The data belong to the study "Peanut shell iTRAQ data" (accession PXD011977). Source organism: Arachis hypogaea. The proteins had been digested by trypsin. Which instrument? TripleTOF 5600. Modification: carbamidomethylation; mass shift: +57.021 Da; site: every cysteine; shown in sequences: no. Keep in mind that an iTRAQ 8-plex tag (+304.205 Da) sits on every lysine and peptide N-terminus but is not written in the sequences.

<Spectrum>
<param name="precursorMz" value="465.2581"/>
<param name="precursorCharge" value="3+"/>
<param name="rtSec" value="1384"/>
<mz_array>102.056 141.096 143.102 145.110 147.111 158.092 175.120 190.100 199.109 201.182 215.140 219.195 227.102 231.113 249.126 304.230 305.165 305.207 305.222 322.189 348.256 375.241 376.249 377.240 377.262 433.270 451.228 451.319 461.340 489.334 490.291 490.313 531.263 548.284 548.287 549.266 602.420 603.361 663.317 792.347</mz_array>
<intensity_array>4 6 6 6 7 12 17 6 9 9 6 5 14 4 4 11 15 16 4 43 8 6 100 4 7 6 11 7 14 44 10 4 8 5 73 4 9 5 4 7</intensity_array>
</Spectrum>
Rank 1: ALLEDPEFR (confidence 99%)
Molecular formula: C56[13C]7H100N15[15N]O19 | Monoisotopic mass: 1392.7556 Da | Precursor mass error: -2.2 ppm | Explained intensity: 60% | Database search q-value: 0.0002 | Order not fixed by the main ion series: none
Fragment ions: 175.12 y1; 322.19 y2; 451.23 y3; 548.28 y4; 663.32 y5; 792.35 y6; 376.25 b1; 489.33 b2; 602.42 b3; 158.09 y1-NH3; 305.17 y2-NH3; 531.26 y4-NH3; 348.26 a1; 461.34 a2; 199.11 PE-CO internal; 227.10 PE internal; 102.06 Imm-E